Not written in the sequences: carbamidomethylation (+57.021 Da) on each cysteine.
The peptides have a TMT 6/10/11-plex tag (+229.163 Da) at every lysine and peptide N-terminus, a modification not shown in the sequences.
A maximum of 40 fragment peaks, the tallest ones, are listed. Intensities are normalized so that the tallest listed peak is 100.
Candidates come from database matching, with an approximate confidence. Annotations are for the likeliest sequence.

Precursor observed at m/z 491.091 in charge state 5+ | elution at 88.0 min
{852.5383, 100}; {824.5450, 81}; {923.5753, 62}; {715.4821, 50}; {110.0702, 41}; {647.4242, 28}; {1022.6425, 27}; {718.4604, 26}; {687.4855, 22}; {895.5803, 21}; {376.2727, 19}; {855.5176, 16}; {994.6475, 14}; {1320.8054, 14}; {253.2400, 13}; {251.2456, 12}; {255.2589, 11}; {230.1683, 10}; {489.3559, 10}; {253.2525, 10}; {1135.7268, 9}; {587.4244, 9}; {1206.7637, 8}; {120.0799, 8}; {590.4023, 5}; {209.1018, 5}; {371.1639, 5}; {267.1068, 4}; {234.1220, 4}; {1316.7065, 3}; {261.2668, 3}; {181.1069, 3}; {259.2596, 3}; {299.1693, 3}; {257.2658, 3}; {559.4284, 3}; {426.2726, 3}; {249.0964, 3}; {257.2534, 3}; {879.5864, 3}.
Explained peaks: [(376.2727, "y1"), (489.3559, "y2"), (590.4023, "y3"), (647.4242, "y4"), (718.4604, "y5"), (855.5176, "y6"), (1316.7065, "y10"), (587.4244, "b1"), (715.4821, "b2"), (852.5383, "b3"), (923.5753, "b4"), (1022.6425, "b5"), (1135.7268, "b6"), (1206.7637, "b7"), (1320.8054, "b8"), (559.4284, "a1"), (687.4855, "a2"), (824.5450, "a3"), (895.5803, "a4"), (994.6475, "a5"), (181.1069, "internal-HA-CO"), (209.1018, "internal-HA"), (249.0964, "internal-EH-H2O"), (267.1068, "internal-EH"), (299.1693, "internal-LAN"), (110.0702, "immonium H"), (120.0799, "immonium F"), (230.1683, "intact tag")]
Peptide call: KQHAVLANFEHAGTLK
Match confidence: firm, 99%
PTMs: only the fixed ones | Chemical formula: C103[13C]12H186N27[15N]3O28 | Calculated monoisotopic mass: 2450.4366 Da | Cleavages seen: 14 of 15

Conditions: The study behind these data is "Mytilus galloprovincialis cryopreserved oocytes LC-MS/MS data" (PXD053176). Sample: Mytilus galloprovincialis. Conditions of this sample: material: oocytes; multiplexed conditions: seawater control, DMSO 1.5 M, ethylene glycol 1.5 M, each cryoprotectant with flash freezing or monitored slow freezing; fraction: 7. Digestion protease: trypsin. Instrument for these spectra: LTQ Orbitrap Elite.